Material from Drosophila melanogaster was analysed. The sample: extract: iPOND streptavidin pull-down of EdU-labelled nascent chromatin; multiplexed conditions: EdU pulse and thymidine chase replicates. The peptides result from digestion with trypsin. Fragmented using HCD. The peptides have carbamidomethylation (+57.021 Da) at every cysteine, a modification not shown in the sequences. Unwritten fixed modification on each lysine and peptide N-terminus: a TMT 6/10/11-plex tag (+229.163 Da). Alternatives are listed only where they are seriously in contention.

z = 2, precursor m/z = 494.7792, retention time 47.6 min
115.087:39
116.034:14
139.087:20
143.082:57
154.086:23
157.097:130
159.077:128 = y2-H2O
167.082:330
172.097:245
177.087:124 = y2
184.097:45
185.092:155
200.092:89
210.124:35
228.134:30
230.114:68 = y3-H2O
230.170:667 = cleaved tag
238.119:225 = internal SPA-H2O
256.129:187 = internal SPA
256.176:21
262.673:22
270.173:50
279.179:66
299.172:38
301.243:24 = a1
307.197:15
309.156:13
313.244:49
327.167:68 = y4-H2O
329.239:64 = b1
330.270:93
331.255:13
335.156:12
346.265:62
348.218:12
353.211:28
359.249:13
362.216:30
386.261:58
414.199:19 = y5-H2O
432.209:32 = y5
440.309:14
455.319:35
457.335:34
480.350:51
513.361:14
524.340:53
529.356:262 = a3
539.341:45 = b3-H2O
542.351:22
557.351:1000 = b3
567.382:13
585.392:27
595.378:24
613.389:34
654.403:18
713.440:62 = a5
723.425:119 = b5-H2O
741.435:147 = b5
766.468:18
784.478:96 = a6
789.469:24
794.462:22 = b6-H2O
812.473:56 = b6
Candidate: VIDSPAAS
Confidence: 60%
Not ruled out: VIDPSAAS, probability 25%
Precursor neutral mass: 987.544 Da